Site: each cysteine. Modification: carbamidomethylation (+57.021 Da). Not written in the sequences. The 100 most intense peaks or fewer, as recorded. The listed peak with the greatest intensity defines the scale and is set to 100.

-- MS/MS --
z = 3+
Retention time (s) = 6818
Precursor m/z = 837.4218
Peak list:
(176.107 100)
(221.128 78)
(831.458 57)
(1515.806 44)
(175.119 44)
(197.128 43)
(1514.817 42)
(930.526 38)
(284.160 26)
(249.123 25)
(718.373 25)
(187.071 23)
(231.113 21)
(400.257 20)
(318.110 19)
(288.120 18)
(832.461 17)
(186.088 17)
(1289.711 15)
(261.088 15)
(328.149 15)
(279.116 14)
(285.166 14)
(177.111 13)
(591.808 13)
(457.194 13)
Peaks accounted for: 221.128 = a2, 831.458 = y7, 175.119 = y1, 197.128 = internal-PV, 1514.817 = y13, 930.526 = y8, 284.160 = internal-PVS, 249.123 = b2, 718.373 = y6, 187.071 = internal-GE, 231.113 = b2-18, 318.110 = internal-GEM, 288.120 = internal-TGE, 832.461 = y7 isotope, 261.088 = internal-EM, 328.149 = internal-PET, 279.116 = internal-MF, 457.194 = internal-PETE
Possible identities:
1. FTGEMFPVSPETEKVIAEITER - good, 90%
Mods: none; Calculated monoisotopic mass: 2509.2410 Da; Mass error: +1.0 ppm; Matched intensity: 69%; Bonds covered: 6 of 21; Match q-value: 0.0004; Order not fixed by the main ion series: F1-T2, G3-S9, P10-K14, A17-E21

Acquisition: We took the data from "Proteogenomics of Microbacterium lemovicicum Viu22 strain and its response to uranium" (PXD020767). The sample was obtained from Microbacterium sp. LEw-1055. Cleavage enzyme: trypsin. The instrument was Q Exactive HF.